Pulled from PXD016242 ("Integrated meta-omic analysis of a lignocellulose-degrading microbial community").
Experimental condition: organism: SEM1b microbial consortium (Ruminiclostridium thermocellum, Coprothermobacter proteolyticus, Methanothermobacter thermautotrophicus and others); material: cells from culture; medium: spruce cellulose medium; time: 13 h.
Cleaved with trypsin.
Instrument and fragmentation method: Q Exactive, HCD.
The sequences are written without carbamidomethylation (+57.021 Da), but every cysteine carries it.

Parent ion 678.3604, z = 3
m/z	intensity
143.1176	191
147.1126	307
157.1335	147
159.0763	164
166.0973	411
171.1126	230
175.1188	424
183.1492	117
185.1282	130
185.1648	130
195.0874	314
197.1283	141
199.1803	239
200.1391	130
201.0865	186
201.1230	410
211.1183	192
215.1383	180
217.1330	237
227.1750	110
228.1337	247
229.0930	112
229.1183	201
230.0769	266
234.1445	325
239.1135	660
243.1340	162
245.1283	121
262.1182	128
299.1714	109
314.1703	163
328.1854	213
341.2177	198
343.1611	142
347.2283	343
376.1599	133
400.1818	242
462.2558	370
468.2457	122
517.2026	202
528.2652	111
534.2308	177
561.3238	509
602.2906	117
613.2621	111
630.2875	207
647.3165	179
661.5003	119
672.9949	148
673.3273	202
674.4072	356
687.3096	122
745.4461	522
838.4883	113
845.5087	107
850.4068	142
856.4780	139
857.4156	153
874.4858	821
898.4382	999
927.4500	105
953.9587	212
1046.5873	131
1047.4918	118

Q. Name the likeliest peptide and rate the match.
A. SAFNNIGLNDIEAIVDLSK [0.90]

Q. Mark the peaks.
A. y1 147.1126, b2 159.0763, y2 234.1445, internal IEA 314.1703, internal IVD 328.1854, internal LND 343.1611, y3 347.2283, internal FNN 376.1599, internal GLND 400.1818, y4 462.2558, b5-17 517.2026, b5 534.2308, y5 561.3238, b6-17 630.2875, b6 647.3165, y6 674.4072, b7-17 687.3096, y7 745.4461, y8-18 856.4780, y8 874.4858